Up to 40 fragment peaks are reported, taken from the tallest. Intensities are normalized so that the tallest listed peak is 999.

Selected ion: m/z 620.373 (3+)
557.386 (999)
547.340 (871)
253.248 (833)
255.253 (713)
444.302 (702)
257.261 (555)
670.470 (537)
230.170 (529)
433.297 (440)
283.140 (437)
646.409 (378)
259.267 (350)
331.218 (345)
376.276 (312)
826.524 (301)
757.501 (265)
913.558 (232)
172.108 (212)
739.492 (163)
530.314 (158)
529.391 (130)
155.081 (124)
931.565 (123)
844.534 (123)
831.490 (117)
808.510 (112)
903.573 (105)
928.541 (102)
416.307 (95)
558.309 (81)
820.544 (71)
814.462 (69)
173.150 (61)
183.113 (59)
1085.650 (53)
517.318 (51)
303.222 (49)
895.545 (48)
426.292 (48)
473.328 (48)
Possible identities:
1) [TMT6plex]-TIILSSSPGQVNGK[TMT6plex] [very high]
Modified residues: a TMT 6/10/11-plex tag on the N-terminus and a TMT 6/10/11-plex tag on K14; Formula: C76[13C]8H145N19[15N]2O25; Calculated monoisotopic mass: 1858.0930 Da; Matched intensity: 71%; Backbone bonds with an ion: 13 of 13; Neutral mass: 1858.097 Da
Marked peaks:
557.39 b3
547.34 y3
444.30 b2
670.47 b4
230.17 tag ion
433.30 y2
283.14 internal PGQ
646.41 y4
331.22 b1
376.28 y1
826.52 b6-H2O
757.50 b5
913.56 b7-H2O
739.49 b5-H2O
530.31 y3-NH3
529.39 a3
155.08 internal PG
931.57 b7
844.53 b6
831.49 y6
903.57 a7
928.54 y7
416.31 a2
814.46 y6-NH3
1085.65 b9
303.22 a1
426.29 b2-H2O

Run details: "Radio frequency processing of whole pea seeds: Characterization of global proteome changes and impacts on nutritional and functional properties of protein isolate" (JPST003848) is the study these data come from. The biological source of the sample is Lathyrus oleraceus subsp. oleraceus. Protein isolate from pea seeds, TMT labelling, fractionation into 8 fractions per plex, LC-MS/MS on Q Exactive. Conditions of this sample: material: seed protein isolate. Digestion was done with trypsin. Measured on Q Exactive.